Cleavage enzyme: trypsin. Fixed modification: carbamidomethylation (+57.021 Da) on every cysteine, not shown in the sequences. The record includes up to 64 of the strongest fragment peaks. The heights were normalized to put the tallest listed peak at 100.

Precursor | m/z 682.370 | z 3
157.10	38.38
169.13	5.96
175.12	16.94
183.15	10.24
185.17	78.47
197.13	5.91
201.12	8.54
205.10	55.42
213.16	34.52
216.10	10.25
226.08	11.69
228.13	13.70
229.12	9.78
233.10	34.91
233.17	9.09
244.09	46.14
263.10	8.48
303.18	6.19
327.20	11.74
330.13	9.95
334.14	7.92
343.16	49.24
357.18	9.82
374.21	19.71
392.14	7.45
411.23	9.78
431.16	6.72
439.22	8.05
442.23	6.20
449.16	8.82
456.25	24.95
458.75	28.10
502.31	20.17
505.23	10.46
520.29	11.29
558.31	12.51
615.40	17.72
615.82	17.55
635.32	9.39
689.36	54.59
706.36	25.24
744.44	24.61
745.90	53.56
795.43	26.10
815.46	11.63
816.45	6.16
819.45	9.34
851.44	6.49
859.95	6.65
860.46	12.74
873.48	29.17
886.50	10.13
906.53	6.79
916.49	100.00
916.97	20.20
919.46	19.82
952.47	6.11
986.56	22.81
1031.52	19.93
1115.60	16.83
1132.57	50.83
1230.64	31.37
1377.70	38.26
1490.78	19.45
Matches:
1. VLNEVIFDELEEIKAQR (99%)
Mods: none
Bonds covered: 15 of 16
Order not fixed by the main ion series: V1-L2
Peak assignments: 175.12 = y1 | 185.17 = a2 | 201.12 = EV-CO internal | 213.16 = b2 | 216.10 = NE-CO internal | 226.08 = NE-H2O internal | 228.13 = LN internal | 229.12 = EV internal | 244.09 = NE internal | 263.10 = FD internal | 303.18 = y2 | 327.20 = b3 | 343.16 = NEV internal | 357.18 = LNE internal | 374.21 = y3 | 392.14 = FDE internal | 439.22 = b4-NH3 | 456.25 = b4 | 502.31 = y4 | 505.23 = IFDE internal | 558.31 = y9 2+ | 615.40 = y5 | 615.82 = y10 2+ | 689.36 = y11 2+ | 744.44 = y6 | 745.90 = y12 2+ | 795.43 = y13 2+ | 815.46 = b7 | 851.44 = y14-NH3 2+ | 859.95 = y14 2+ | 860.46 = y14 2+ isotope | 873.48 = y7 | 916.97 = y15 2+ | 986.56 = y8 | 1115.60 = y9 | 1230.64 = y10 | 1377.70 = y11 | 1490.78 = y12